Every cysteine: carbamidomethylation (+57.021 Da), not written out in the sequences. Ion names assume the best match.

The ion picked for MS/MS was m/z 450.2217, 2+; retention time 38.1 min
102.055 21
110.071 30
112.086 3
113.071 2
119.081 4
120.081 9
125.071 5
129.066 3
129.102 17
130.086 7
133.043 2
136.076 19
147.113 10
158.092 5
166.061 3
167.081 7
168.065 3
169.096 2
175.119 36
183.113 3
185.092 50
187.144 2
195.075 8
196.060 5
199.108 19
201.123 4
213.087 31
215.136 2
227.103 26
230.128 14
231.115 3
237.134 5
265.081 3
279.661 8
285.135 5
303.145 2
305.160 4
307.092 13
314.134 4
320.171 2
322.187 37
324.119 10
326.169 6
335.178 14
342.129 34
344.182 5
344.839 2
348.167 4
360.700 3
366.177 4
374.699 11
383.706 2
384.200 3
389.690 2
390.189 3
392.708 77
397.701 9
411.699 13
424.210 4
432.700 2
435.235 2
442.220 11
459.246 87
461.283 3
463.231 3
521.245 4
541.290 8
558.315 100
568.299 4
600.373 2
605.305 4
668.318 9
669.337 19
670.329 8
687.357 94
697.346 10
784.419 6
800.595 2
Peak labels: 175.119 y1, 322.187 y2, 459.246 y3, 558.315 y4, 279.661 y4 2+, 687.357 y5, 344.182 y5 2+, 392.708 y6 2+, 213.087 b2, 342.129 b3, 158.092 y1-NH3, 305.160 y2-NH3, 442.220 y3-NH3, 541.290 y4-NH3, 670.329 y5-NH3, 335.178 y5-H2O 2+, 383.706 y6-H2O 2+, 384.200 y6-NH3 2+, 195.075 b2-H2O, 324.119 b3-H2O, 185.092 a2, 314.134 a3, 199.108 PE-CO internal, 227.103 PE internal, 237.134 VH internal, 285.135 HF internal, 326.169 PEV internal, 348.167 EVH-H2O internal, 366.177 EVH internal, 463.231 PEVH internal, 102.055 imm. E, 110.071 imm. H, 112.086 imm. R-NH3, 120.081 imm. F
Candidate: DPEVHFR
Reliability: 0.99
Close rivals: nothing close
Chemical formula: C40H58N12O12 | Error: -1.0 ppm | Intensity explained: 75% | Bonds covered: 6 of 6 | Precursor neutral mass: 898.429 Da

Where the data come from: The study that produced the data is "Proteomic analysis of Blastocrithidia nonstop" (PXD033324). Experimental condition: organism: Blastocrithidia nonstop; strain: p57; material: cells; extract: tryptic peptides (FASP). Proteins were cut into peptides with trypsin. MS/MS on LTQ Orbitrap Elite, fragmentation by HCD.